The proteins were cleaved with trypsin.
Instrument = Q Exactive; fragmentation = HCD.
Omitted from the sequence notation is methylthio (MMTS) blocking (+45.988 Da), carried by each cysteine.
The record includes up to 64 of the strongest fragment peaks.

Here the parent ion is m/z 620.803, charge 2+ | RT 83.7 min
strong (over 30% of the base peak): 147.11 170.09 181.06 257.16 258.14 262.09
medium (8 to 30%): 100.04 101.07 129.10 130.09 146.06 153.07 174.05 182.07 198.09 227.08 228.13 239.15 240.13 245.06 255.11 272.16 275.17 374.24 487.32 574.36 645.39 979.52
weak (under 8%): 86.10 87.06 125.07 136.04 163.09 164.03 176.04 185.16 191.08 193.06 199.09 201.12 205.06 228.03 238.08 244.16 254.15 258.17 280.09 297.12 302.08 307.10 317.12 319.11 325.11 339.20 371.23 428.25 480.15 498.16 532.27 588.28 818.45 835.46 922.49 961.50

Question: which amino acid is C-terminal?
K (lysine).

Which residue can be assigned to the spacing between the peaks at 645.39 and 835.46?
The residue mass of tryptophan (W) with oxidation to kynurenine is 190.07, which matches the gap of 190.07.

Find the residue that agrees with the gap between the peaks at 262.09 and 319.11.
The two peaks differ by 57.02; this matches glycine (G), residue mass 57.02.

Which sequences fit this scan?
NM(ox)GSW(kyn)ASLVQK
Assignment confidence: 90%

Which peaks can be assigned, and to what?
147.11 -> y1 | 275.17 -> y2 | 374.24 -> y3 | 487.32 -> y4 | 574.36 -> y5 | 645.39 -> y6 | 835.46 -> y7 | 922.49 -> y8 | 979.52 -> y9 | 262.09 -> b2 | 319.11 -> b3 | 129.10 -> y1-H2O | 130.09 -> y1-NH3 | 257.16 -> y2-H2O | 258.14 -> y2-NH3 | 818.45 -> y7-NH3 | 961.50 -> y9-H2O | 198.09 -> b2-CH4SO | 245.06 -> b2-NH3 | 255.11 -> b3-CH4SO | 302.08 -> b3-NH3 | 87.06 -> a1 | 201.12 -> SL internal | 205.06 -> M(ox)G internal | 228.13 -> VQ internal | 254.15 -> ASL-H2O internal | 272.16 -> ASL internal | 371.23 -> ASLV internal | 428.25 -> SLVQ internal | 86.10 -> L/I immonium | 101.07 -> Q immonium

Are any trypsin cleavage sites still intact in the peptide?
Missed cleavages: none.

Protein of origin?
Bromodomain-containing protein 4 (BRD4, O60885), residues 1198 to 1208.

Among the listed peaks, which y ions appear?
y1, y2, y3, y4, y5, y6, y7, y8 and y9.